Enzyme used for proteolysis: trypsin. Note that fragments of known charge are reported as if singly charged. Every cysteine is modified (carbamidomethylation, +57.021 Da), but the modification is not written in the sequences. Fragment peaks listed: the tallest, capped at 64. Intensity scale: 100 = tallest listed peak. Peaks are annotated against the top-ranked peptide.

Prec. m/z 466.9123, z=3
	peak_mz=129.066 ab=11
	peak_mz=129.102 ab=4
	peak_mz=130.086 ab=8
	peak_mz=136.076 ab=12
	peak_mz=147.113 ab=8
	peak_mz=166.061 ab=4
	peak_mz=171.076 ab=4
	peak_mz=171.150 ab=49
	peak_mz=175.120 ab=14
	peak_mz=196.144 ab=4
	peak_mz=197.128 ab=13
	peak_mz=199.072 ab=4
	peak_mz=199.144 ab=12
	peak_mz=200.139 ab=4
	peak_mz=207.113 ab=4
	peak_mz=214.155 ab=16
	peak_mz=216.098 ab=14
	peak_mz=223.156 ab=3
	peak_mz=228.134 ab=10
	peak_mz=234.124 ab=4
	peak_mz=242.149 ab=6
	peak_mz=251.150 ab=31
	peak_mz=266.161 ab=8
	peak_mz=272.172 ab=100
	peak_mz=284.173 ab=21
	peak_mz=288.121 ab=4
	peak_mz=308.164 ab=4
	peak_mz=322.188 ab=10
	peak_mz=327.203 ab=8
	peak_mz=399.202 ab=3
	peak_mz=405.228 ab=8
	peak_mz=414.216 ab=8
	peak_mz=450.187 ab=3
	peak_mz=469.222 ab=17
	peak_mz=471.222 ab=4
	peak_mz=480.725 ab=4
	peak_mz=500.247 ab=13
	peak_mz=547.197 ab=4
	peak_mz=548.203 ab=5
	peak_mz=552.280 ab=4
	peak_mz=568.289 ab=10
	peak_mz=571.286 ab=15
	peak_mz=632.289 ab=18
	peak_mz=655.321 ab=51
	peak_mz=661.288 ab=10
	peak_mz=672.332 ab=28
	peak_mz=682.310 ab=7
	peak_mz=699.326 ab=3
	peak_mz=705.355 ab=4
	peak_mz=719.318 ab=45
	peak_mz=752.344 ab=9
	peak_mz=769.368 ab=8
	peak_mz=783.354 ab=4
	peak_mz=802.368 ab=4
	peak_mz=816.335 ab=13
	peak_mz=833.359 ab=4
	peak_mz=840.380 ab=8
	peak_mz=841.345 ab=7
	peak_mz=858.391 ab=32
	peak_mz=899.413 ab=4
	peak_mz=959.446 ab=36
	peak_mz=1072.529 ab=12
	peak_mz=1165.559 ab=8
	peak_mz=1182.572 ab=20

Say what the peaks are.
147.113 -> y1; 284.173 -> y2; 399.202 -> y3; 500.247 -> y4; 571.286 -> y5; 672.332 -> y6; 858.391 -> y8; 959.446 -> y9; 1072.529 -> y10; 199.144 -> b2; 327.203 -> b3; 129.102 -> y1-H2O; 130.086 -> y1-NH3; 266.161 -> y2-H2O; 840.380 -> y8-H2O; 471.222 -> y9-H2O^2; 1182.572 -> y11-H2O; 171.150 -> a2; 288.121 -> internal TGE

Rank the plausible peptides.
VVQLTGETATDHK
Conf.: confident